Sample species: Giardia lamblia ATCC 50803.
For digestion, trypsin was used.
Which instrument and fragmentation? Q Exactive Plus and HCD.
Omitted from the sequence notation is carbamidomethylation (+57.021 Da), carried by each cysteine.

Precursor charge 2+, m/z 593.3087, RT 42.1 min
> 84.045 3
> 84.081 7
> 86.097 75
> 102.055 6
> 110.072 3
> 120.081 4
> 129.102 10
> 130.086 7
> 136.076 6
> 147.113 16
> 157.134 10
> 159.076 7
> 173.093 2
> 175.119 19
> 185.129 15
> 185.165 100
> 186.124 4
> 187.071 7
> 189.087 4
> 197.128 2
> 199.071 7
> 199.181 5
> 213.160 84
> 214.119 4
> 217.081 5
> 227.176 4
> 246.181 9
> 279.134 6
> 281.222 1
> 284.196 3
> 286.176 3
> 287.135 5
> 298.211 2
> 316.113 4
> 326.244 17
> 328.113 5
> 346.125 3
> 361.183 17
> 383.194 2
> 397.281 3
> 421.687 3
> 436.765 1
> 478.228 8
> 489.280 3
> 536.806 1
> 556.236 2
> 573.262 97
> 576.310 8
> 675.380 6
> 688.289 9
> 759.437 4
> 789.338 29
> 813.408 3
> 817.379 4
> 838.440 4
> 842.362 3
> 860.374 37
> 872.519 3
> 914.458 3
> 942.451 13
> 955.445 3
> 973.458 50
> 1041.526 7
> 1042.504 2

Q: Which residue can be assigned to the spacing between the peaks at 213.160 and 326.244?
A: Observed 113.084, residue mass 113.084, matched to leucine or isoleucine (L/I).

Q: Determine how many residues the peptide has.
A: It contains 11 residues.

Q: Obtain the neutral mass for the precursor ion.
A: 1184.603 Da, calculated as (m/z − 1.00728) × 2.

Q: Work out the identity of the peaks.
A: 175.119 y1 +R, 361.183 y3 +AD, 573.262 y5 +PD, 287.135 y5^2+, 688.289 y6 +D, 789.338 y7 +T, 860.374 y8 +A, 973.458 y9 +L, 213.160 b2 +VI, 326.244 b3 +L, 397.281 b4 +A, 556.236 y5-17, 842.362 y8-18, 421.687 y8-18^2+, 955.445 y9-18, 478.228 y9-18^2+, 185.165 a2, 157.134 int. LA-28, 159.076 int. DA-28, 173.093 int. AT, 185.129 int. LA, 187.071 int. DA, 189.087 int. TD-28, 199.071 int. TD-18, 199.181 int. IL-28, 217.081 int. TD, 227.176 int. IL, 286.176 int. LAT, 298.211 int. ILA, 328.113 int. DPD, 86.097 imm. L/I

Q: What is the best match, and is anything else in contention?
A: VILATDPDADR
How sure: 99%